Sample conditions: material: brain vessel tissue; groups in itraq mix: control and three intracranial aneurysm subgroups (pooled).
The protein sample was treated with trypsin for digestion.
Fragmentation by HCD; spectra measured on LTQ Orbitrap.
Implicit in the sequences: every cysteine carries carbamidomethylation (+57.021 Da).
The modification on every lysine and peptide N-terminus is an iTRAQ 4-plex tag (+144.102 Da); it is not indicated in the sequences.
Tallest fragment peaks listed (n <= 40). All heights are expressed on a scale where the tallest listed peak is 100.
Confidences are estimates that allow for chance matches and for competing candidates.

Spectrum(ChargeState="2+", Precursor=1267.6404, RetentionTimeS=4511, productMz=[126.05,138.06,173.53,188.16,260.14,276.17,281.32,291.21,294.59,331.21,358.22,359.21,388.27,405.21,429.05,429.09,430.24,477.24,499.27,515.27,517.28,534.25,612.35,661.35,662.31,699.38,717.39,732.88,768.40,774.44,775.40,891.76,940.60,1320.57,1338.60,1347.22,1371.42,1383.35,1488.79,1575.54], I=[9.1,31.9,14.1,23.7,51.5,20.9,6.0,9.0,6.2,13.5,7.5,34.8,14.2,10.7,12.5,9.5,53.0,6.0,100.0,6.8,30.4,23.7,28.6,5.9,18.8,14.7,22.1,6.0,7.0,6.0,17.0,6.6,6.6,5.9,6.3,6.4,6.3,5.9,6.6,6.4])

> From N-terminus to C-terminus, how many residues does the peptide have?
21 residues.

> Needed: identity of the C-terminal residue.
R (arginine).

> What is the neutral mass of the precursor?
2533.266 Da. Working: subtract the proton mass 1.00728 from the m/z, then multiply by 2.

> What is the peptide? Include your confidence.
  DVASLSSQLQDTQELLQEETR, confident, 99%

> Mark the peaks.
276.17 [y(2) +TR]; 405.21 [y(3) +E]; 534.25 [y(4) +E]; 662.31 [y(5) +Q]; 775.40 [y(6) +L]; 260.14 [b(1) +D]; 359.21 [b(2) +V]; 430.24 [b(3) +A]; 517.28 [b(4) +S]; 717.39 [b(6) +LS]; 499.27 [b(4)-H2O]; 612.35 [b(5)-H2O]; 699.38 [b(6)-H2O]; 331.21 [a(2)]

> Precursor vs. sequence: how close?
Taking 1267.6387 as the calculated m/z, the error equals +1.3 ppm.

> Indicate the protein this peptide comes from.
Myosin-11 (MYH11, P35749), residues 1309 to 1329.

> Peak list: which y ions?
y2, y3, y4, y5 and y6.

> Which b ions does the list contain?
b1, b2, b3, b4 and b6.